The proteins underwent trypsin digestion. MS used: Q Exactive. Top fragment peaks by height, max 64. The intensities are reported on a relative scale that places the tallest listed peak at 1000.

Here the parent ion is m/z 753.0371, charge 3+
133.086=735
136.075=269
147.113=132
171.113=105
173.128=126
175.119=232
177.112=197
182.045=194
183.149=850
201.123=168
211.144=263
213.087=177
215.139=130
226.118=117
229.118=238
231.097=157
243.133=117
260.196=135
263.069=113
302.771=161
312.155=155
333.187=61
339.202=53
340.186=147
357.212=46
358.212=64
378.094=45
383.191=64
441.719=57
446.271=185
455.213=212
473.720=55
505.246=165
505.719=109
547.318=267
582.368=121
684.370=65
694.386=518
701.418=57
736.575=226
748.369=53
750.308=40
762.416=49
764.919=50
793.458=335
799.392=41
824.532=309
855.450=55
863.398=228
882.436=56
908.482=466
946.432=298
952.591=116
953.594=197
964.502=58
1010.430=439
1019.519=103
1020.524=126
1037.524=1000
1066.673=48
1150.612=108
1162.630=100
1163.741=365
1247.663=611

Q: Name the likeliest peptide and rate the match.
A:
1) DM(ox)DKPFLM(ox)PIEDVFTITGR (confident)

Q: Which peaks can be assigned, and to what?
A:
- 175.119: y1
- 263.069: b2
- 333.187: y3
- 340.186: int PIE
- 358.212: int PFL
- 378.094: b3
- 446.271: y4
- 455.213: int PIED
- 505.246: int PFLM(ox)
- 505.719: b8++
- 547.318: y5
- 694.386: y6
- 750.308: b6
- 793.458: y7
- 799.392: b7-CH4SO
- 863.398: b7
- 908.482: y8
- 946.432: b8-CH4SO
- 1010.430: b8
- 1019.519: y9-H2O
- 1020.524: y9-H2O iso1
- 1037.524: y9
- 1150.612: y10
- 1247.663: y11

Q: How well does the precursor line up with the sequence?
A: theoretical_mz=753.0342; error=+3.9 ppm.

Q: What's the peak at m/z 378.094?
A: Ion b3 is the peak at m/z 378.094: the first 3 residues (DMD), charge 1+.

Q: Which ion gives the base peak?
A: m/z 1037.524 is due to y9, that is, the last 9 residues (EDVFTITGR), charge 1+.